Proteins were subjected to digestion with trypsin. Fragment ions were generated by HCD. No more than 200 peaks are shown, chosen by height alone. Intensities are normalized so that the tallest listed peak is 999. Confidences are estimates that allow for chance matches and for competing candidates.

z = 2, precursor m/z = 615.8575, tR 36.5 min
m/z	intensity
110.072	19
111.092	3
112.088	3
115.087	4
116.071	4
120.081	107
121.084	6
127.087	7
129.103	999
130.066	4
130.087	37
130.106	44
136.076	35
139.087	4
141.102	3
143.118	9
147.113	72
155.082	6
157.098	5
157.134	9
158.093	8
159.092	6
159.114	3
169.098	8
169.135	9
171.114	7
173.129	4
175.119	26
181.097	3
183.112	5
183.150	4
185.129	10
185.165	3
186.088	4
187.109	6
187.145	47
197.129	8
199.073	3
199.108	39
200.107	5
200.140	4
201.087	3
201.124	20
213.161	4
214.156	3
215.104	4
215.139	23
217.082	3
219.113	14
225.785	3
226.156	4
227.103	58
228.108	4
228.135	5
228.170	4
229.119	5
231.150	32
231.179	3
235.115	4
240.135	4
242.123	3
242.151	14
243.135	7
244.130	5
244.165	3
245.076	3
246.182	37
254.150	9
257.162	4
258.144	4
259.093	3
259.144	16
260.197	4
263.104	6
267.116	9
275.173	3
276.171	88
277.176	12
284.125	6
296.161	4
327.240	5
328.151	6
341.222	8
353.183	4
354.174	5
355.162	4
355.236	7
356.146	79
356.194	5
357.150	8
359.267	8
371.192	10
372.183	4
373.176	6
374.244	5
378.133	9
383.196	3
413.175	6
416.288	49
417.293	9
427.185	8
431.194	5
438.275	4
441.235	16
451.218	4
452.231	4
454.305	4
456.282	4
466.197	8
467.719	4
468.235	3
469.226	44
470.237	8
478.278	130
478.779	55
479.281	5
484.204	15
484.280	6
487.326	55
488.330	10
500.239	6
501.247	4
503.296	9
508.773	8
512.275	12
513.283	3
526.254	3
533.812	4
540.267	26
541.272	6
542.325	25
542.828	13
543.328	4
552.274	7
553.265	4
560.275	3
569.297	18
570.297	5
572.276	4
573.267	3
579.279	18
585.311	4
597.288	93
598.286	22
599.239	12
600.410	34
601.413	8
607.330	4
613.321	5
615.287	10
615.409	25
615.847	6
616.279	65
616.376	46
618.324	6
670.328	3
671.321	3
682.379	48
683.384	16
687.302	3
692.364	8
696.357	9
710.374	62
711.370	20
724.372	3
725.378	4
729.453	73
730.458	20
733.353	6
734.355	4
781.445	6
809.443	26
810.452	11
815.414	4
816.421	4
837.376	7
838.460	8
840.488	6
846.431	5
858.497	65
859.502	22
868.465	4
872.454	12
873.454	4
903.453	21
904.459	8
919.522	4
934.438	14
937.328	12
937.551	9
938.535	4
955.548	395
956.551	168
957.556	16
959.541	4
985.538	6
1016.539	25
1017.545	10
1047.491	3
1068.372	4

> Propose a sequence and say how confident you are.
FKPEEIAGIVK 0.99

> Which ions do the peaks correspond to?
y1: 147.113
y2: 246.182
y3: 359.267
y4: 416.288
y5: 487.326
y5++: 244.165
y6: 600.410
y7: 729.453
y8: 858.497
y9: 955.548
y9++: 478.278
y10++: 542.325
b2: 276.171
b8: 872.454
b9: 985.538
y1-H2O: 129.103
y1-NH3: 130.087
y2-H2O: 228.170
y8-H2O: 840.488
y10-NH3++: 533.812
b2-NH3: 259.144
b3-NH3: 356.194
IAG internal: 242.151
AGIV internal: 341.222
IAGI internal: 355.236
PEE internal: 356.146
EIAG internal: 371.192
PEEIA internal: 540.267
PEEIAG internal: 597.288
imm F: 120.081
imm F M+1: 121.084
y1-H2O M+1: 130.106
b2 M+1: 277.176
PEE internal M+1: 357.150
y4 M+1: 417.293
y9++ M+1: 478.779
y9++ M+2: 479.281
y5 M+1: 488.330
PEEIA internal M+1: 541.272
y10++ M+1: 542.828
y10++ M+2: 543.328
y6 M+1: 601.413
y7 M+1: 730.458
y8 M+1: 859.502
b8 M+1: 873.454
y9 M+1: 956.551
y9 M+2: 957.556

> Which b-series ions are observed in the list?
b2, b8 and b9.

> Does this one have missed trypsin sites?
It has none.